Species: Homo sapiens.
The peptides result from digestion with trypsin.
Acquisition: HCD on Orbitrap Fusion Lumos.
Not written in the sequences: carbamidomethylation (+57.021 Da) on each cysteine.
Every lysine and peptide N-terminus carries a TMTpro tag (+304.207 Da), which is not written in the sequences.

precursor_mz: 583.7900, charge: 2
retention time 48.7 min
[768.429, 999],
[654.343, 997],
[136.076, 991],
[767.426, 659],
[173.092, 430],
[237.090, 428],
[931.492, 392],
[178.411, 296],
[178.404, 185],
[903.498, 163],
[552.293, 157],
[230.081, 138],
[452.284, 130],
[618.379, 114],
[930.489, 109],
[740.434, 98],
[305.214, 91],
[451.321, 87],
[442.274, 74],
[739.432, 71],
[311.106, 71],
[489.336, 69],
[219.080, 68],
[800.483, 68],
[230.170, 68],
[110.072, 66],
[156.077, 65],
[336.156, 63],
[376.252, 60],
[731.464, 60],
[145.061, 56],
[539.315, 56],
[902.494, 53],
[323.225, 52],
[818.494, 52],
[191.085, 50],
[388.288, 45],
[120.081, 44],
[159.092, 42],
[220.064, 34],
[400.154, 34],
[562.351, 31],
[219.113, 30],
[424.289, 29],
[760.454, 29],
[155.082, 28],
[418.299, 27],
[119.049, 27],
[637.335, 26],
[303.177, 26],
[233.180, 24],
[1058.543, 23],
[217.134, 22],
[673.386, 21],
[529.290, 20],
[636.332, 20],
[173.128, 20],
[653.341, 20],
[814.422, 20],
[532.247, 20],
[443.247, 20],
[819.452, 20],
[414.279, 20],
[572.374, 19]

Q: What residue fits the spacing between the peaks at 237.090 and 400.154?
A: Measured gap 163.064 versus residue mass 163.063: a match to tyrosine (Y).

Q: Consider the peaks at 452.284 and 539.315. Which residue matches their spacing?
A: Peak-to-peak difference 87.031; matches serine (S), residue mass 87.032.

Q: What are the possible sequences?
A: FSDLYM[Oxidation]A (confidence 95%)

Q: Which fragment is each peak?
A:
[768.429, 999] [n/a],
[654.343, 997] [b3],
[136.076, 991] [immonium Y],
[767.426, 659] [b4],
[173.092, 430] [y2-CH4SO],
[237.090, 428] [y2],
[931.492, 392] [n/a],
[178.411, 296] [n/a],
[178.404, 185] [n/a],
[903.498, 163] [n/a],
[552.293, 157] [n/a],
[230.081, 138] [n/a],
[452.284, 130] [b1],
[618.379, 114] [n/a],
[930.489, 109] [b5],
[740.434, 98] [n/a],
[305.214, 91] [whole tag],
[451.321, 87] [n/a],
[442.274, 74] [n/a],
[739.432, 71] [a4],
[311.106, 71] [int(YM[Oxidation])],
[489.336, 69] [n/a],
[219.080, 68] [y2-H2O],
[800.483, 68] [n/a],
[230.170, 68] [n/a],
[110.072, 66] [n/a],
[156.077, 65] [n/a],
[336.156, 63] [y3-CH4SO],
[376.252, 60] [n/a],
[731.464, 60] [n/a],
[145.061, 56] [n/a],
[539.315, 56] [b2],
[902.494, 53] [a5],
[323.225, 52] [n/a],
[818.494, 52] [n/a],
[191.085, 50] [n/a],
[388.288, 45] [n/a],
[120.081, 44] [immonium F],
[159.092, 42] [n/a],
[220.064, 34] [n/a],
[400.154, 34] [y3],
[562.351, 31] [n/a],
[219.113, 30] [n/a],
[424.289, 29] [a1],
[760.454, 29] [n/a],
[155.082, 28] [n/a],
[418.299, 27] [n/a],
[119.049, 27] [n/a],
[637.335, 26] [n/a],
[303.177, 26] [n/a],
[233.180, 24] [n/a],
[1058.543, 23] [n/a],
[217.134, 22] [n/a],
[673.386, 21] [n/a],
[529.290, 20] [n/a],
[636.332, 20] [b3-H2O],
[173.128, 20] [n/a],
[653.341, 20] [n/a],
[814.422, 20] [n/a],
[532.247, 20] [n/a],
[443.247, 20] [n/a],
[819.452, 20] [n/a],
[414.279, 20] [n/a],
[572.374, 19] [n/a]

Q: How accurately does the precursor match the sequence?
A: With a calculated m/z of 583.7898, the error comes to +0.4 ppm.

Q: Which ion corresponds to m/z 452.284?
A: That's b1 at m/z 452.284, in other words the first residue (F), charge 1+.

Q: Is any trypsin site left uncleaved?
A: There are none.